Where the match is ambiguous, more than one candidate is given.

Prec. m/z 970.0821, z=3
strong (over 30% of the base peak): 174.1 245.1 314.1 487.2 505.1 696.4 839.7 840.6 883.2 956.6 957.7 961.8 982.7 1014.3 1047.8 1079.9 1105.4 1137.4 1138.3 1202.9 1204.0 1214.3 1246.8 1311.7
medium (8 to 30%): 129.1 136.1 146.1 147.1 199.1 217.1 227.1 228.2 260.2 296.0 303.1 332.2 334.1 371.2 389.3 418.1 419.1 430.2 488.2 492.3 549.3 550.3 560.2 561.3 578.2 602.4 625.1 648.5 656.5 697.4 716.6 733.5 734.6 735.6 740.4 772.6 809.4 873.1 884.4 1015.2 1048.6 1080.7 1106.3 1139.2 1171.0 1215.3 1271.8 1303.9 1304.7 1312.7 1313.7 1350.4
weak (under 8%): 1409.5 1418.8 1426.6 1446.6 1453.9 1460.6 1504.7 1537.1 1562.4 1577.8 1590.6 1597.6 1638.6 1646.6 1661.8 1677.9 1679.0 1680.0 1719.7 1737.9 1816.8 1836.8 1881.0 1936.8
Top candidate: [Acetyl]-MEDSMDMDM[Oxidation]SPLRPQNYLFGCELK
Reliability: 0.98
Modifications: acetylation on the N-terminus and oxidation on M9
Elemental formula: C122H190N30O42S5
Mass error: -0.4 ppm
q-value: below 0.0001
Protein match: Nucleophosmin (NPM1, P06748)
Location: 1-24
Residues whose order the peaks leave open: P11-L12, P14-N16, L23-K24
What each peak is: 260.2 (y2), 389.3 (y3), 492.3 (y4), 549.3 (y5), 696.4 (y6), 809.4 (y7), 1311.7 (y11), 656.5 (y11++), 734.6 (y12++), 1677.9 (y14), 839.7 (y14++), 560.2 (y14+++), 883.2 (y15++), 956.6 (y16++), 1014.3 (y17++), 1079.9 (y18++), 1137.4 (y19++), 1202.9 (y20++), 1303.9 (y22++), 174.1 (b1), 303.1 (b2), 418.1 (b3), 505.1 (b4), 1597.6 (b13), 1936.8 (b16), 129.1 (y1-H2O), 371.2 (y3-H2O), 487.2 (b4-H2O), 146.1 (a1), 136.1 (imm Y), 488.2 (b4-H2O 13C), 697.4 (y6 13C), 1312.7 (y11 13C)

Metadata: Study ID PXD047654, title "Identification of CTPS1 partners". The sample analysed here came from Homo sapiens. The sample: strain: HEK293T; material: cells; extract: GFP-Trap immunoprecipitate, on-bead tryptic digest. Enzyme: trypsin. Instrument: Orbitrap Fusion; fragmentation: HCD. The fragment scans are low resolution (about ±0.5 m/z).